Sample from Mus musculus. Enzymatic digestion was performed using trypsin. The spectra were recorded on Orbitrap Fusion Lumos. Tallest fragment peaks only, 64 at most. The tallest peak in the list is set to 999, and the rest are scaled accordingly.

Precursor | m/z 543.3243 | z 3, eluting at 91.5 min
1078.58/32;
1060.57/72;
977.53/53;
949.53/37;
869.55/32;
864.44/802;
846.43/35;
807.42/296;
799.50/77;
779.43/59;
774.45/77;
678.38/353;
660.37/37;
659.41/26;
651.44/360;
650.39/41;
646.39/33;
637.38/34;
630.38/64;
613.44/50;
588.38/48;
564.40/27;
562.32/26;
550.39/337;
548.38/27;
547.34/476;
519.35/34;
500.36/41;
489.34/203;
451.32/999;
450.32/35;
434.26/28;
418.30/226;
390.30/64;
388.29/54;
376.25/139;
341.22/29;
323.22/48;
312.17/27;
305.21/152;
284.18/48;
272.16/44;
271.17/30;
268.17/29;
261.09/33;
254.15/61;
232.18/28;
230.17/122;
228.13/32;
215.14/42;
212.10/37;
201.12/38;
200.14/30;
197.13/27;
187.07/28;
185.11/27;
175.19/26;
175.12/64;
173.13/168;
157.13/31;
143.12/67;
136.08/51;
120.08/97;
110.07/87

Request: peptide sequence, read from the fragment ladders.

Given a precursor m/z of 543.3243 and a charge of 3+, the neutral mass equals 1626.951 Da.

We read the y series from the C-terminus, starting from water plus a proton (19.018):
y1 451.32: +432.30 = K(+304.21)
y2 550.39: +99.07 = V
y3 651.44: +101.05 = T
MH+ exceeds the last y ion by 976.52, corresponding to a stretch of undetermined residues

b series read N-terminus first; origin at a proton (1.007):
b1 418.30: +417.29 = L/I with the terminal +304.21
b2 547.34: +129.04 = E
b3 678.38: +131.04 = M
b4 807.42: +129.04 = E
b5 864.44: +57.02 = G
b6 977.53: +113.09 = L/I
b7 1078.58: +101.05 = T
From the final b ion to the whole peptide (MH+ minus water): 531.37 = maybe K(+304.21) + V; order not shown

The matched peptide reads (tmtpro)-LEMEGITVK(tmtpro) and has a calculated mass of 1626.951 Da. Caveat: nothing in these steps tells L from I.

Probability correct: 99%
Annotation: 173.13 = int TV-CO, 187.07 = int EG, 197.13 = int IT-H2O, 201.12 = int TV, 215.14 = int IT, 254.15 = int GIT-H2O, 261.09 = int EM, 272.16 = int GIT, 305.21 = whole tag, 390.30 = a1, 418.30 = b1, 451.32 = y1, 519.35 = a2, 547.34 = b2, 550.39 = y2, 650.39 = a3, 651.44 = y3, 660.37 = b3-H2O, 678.38 = b3, 779.43 = a4, 807.42 = b4, 846.43 = b5-H2O, 864.44 = b5, 949.53 = a6, 977.53 = b6, 1060.57 = b7-H2O, 1078.58 = b7